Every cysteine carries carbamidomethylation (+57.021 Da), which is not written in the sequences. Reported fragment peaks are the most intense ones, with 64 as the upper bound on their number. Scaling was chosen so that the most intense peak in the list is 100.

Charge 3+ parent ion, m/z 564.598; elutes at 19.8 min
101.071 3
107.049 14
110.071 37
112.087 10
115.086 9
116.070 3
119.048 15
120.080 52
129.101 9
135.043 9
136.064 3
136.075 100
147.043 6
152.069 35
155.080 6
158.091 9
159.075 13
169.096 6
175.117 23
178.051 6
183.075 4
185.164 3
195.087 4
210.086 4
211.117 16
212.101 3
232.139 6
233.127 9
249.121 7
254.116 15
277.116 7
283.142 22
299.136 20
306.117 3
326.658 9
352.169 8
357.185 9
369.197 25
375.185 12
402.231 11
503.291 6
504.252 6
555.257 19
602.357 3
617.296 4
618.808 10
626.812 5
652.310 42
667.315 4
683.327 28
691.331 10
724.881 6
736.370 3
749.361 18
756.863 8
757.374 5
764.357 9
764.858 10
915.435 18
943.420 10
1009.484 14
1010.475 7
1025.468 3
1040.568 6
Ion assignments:
immonium H: 110.071
immonium R-NH3: 112.087
immonium F: 120.080
immonium Y: 136.075
int. PG: 155.080
y1-NH3: 158.091
y1: 175.117
int. HG: 195.087
y2: 232.139
int. FE-CO: 249.121
int. FE: 277.116
a2: 283.142
y6++: 326.658
y3-NH3: 352.169
int. EAR: 357.185
y3: 369.197
y7++: 375.185
int. FEAR: 504.252
y5: 555.257
y11++: 626.812
y6: 652.310
b5: 667.315
y12++: 691.331
y7: 749.361
y13++: 764.858
b7: 943.420
y9: 1025.468
Rank 1: YFEARP(ox)YPPGEHGR (70%) or another sequence or form (30%)
Observed mass: 1690.772 Da

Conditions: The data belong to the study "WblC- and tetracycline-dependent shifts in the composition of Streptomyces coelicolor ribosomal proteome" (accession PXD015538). Sampled organism(s): Streptomyces coelicolor A3(2). Sample conditions: strain: A3(2); material: 70S ribosome fraction; genotype: wild type; treatment: untreated. The protease used was trypsin. Acquired on Q Exactive with HCD.